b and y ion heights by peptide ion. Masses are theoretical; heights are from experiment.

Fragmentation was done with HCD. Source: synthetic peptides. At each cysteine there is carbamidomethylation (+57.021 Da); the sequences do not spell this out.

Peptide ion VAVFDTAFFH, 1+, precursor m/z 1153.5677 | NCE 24
156.077   190 (y1)
171.113   20 (b2)
270.181   40 (b3)
303.145   320 (y2)
417.250   50 (b4)
450.214   810 (y3)
521.251   400 (y4)
532.277   80 (b5)
622.298   690 (y5)
633.324   120 (b6)
704.361   600 (b7)
737.325   220 (y6)
851.430   1000 (b8)
884.394   300 (y7)
983.462   180 (y8)
998.498   790 (b9)
1054.499   40 (y9)

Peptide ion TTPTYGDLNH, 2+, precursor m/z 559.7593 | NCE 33
156.077   670 (y1)
203.103   420 (b2)
270.120   340 (y2)
359.661   10 (y6²⁺)
383.204   200 (y3)
410.185   20 (y7²⁺)
458.712   1000 (y8²⁺)
498.231   90 (y4)
509.235   40 (y9²⁺)
555.252   530 (y5)
718.315   890 (y6)
819.363   670 (y7)
916.416   500 (y8)

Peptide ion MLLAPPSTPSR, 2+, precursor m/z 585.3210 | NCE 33
175.119   10 (y1)
245.132   500 (b2)
322.672   100 (y6²⁺)
358.216   280 (b3)
359.204   30 (y3)
371.198   610 (y7²⁺)
429.253   40 (b4)
460.251   10 (y4)
547.283   30 (y5)
644.336   200 (y6)
741.389   1000 (y7)
812.426   250 (y8)
925.510   190 (y9)
1038.594   10 (y10)

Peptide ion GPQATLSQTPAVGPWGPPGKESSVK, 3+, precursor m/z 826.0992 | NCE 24
283.140   100 (b3)
354.177   200 (b4)
455.225   100 (b5)
568.309   200 (b6)
634.835   100 (y12²⁺)
663.346   200 (y13²⁺)
796.925   600 (y16²⁺)
847.449   400 (y17²⁺)
911.478   200 (y18²⁺)
928.510   100 (y9)
954.994   1000 (y19²⁺)
1011.536   600 (y20²⁺)
1062.060   500 (y21²⁺)
1097.579   400 (y22²⁺)
1325.685   200 (y13)

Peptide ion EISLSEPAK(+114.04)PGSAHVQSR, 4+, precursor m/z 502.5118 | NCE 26
243.134   40 (b2)
313.498   80 (y9³⁺)
313.672   20 (y5²⁺)
390.210   30 (y3)
392.707   10 (y7²⁺)
394.211   60 (y10³⁺)
417.890   10 (y11³⁺)
421.217   60 (y8²⁺)
450.241   750 (y12³⁺)
469.744   1000 (y9²⁺)
489.278   40 (y4)
493.255   40 (y13³⁺)
522.266   180 (y14³⁺)
559.960   60 (y15³⁺)
588.971   170 (y16³⁺)
590.813   70 (y10²⁺)
626.337   60 (y5)
674.858   610 (y12²⁺)
697.374   20 (y6)
739.379   40 (y13²⁺)
782.895   160 (y14²⁺)
784.406   10 (y7)
809.415   20 (b15²⁺)
827.415   20 (b8)
841.427   20 (y8)
938.480   90 (y9)
939.495   40 (y17²⁺)

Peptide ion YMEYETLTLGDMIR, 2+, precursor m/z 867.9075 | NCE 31
175.119   170 (y1)
288.203   50 (y2)
295.111   620 (b2)
419.243   290 (y3)
424.154   670 (b3)
534.270   90 (y4)
587.217   80 (b4)
591.292   720 (y5)
704.376   420 (y6)
716.260   40 (b5)
805.424   1000 (y7)
817.307   30 (b6)
918.508   500 (y8)
1019.555   810 (y9)
1148.598   590 (y10)
1311.661   450 (y11)
1440.704   340 (y12)
1571.744   20 (y13)

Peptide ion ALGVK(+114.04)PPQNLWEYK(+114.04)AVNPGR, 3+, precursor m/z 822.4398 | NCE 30
175.119   20 (y1)
185.128   50 (b2)
242.150   90 (b3)
329.193   110 (y3)
341.218   40 (b4)
428.243   10 (y7²⁺)
443.236   90 (y4)
509.775   40 (y8²⁺)
510.285   20 (b9²⁺)
542.305   50 (y5)
583.356   130 (b5)
613.342   120 (y6)
667.336   20 (y10²⁺)
855.480   70 (y7)
893.455   60 (y14²⁺)
905.520   20 (b8)
941.982   1000 (y15²⁺)
1018.543   80 (y8)
1019.563   40 (b9)
1063.051   100 (y16²⁺)
1132.647   20 (b10)
1147.585   80 (y9)
1333.665   60 (y10)
1446.749   20 (y11)

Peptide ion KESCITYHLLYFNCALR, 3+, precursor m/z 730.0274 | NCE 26
175.119   90 (y1)
258.145   40 (b2)
288.203   20 (y2)
472.226   30 (y7²⁺)
510.234   1000 (b8²⁺)
519.271   30 (y4)
566.776   850 (b9²⁺)
618.292   30 (b5)
623.318   510 (b10²⁺)
633.314   140 (y5)
653.840   70 (y10²⁺)
704.850   250 (b11²⁺)
778.384   40 (b12²⁺)
780.382   410 (y6)
785.895   70 (y12²⁺)
835.406   70 (b13²⁺)
842.437   30 (y13²⁺)
882.403   220 (b7)
943.445   840 (y7)
965.969   330 (y15²⁺)
1019.461   90 (b8)
1030.490   330 (y16²⁺)
1056.530   710 (y8)
1169.614   240 (y9)
1306.672   40 (y10)

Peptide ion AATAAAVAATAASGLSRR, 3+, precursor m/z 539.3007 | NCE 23
143.081   100 (b2)
175.119   10 (y1)
244.129   100 (b3)
315.166   60 (b4)
386.203   50 (b5)
457.241   30 (b6)
459.759   20 (y9²⁺)
495.278   60 (y10²⁺)
530.797   230 (y11²⁺)
556.309   20 (b7)
580.331   300 (y12²⁺)
615.849   610 (y13²⁺)
651.368   1000 (y14²⁺)
686.886   480 (y15²⁺)
737.410   580 (y16²⁺)
772.929   40 (y17²⁺)

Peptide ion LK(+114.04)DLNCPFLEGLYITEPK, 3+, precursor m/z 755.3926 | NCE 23
147.113   160 (y1)
244.166   320 (y2)
373.208   270 (y3)
474.256   200 (y4)
478.237   180 (b7²⁺)
551.771   440 (b8²⁺)
587.340   130 (y5)
608.313   280 (b9²⁺)
672.834   210 (b10²⁺)
698.383   210 (b5)
701.345   230 (b11²⁺)
703.882   550 (y12²⁺)
750.403   670 (y6)
757.887   180 (b12²⁺)
783.897   120 (y13²⁺)
839.419   110 (b13²⁺)
858.414   470 (b6)
863.487   300 (y7)
895.961   130 (b14²⁺)
920.509   840 (y8)
1049.551   1000 (y9)
1102.535   270 (b8)
1162.635   410 (y10)
1406.757   110 (y12)